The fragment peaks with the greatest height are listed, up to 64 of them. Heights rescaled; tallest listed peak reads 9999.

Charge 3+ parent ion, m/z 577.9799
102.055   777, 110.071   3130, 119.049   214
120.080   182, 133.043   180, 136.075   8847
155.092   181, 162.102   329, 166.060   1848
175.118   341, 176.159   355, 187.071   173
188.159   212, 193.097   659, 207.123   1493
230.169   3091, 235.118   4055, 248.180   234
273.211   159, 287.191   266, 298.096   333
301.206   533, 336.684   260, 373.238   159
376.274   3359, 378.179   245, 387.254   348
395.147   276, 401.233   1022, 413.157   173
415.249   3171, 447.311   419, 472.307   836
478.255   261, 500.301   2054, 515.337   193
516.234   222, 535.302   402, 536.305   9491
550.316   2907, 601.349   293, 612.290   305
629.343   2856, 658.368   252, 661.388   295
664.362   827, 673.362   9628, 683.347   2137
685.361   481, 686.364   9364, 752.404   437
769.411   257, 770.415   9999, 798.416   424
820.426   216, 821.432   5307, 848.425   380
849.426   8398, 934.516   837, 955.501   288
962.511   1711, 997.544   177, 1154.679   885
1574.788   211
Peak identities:
- 102.055: Imm-E
- 110.071: Imm-H
- 133.043: Imm-C(cam)
- 136.075: Imm-Y
- 187.071: internal-EG
- 207.123: internal-PH-CO
- 230.169: whole tag
- 235.118: internal-PH
- 287.191: b1
- 298.096: internal-HC[Carbamidomethyl]
- 373.238: a2
- 376.274: y1
- 395.147: internal-PHC[Carbamidomethyl]
- 401.233: b2
- 472.307: a3
- 500.301: b3
- 536.305: y2
- 601.349: a4
- 629.343: b4
- 658.368: a5
- 673.362: y3
- 686.364: b5
- 752.404: y4-H2O
- 770.415: y4
- 821.432: a6
- 849.426: b6
- 934.516: a7
- 962.511: b7
Rank 1: [TMT6plex]-GNVEGYIPHC[Carbamidomethyl]K[TMT6plex] (99%)
Precursor error: -0.1 ppm
Intensity explained: 81%
Order not fixed by the main ion series: none

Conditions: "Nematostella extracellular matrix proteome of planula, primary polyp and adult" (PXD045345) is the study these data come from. Organism of origin: Nematostella vectensis. The sample was digested using trypsin. The instrument used was Q Exactive.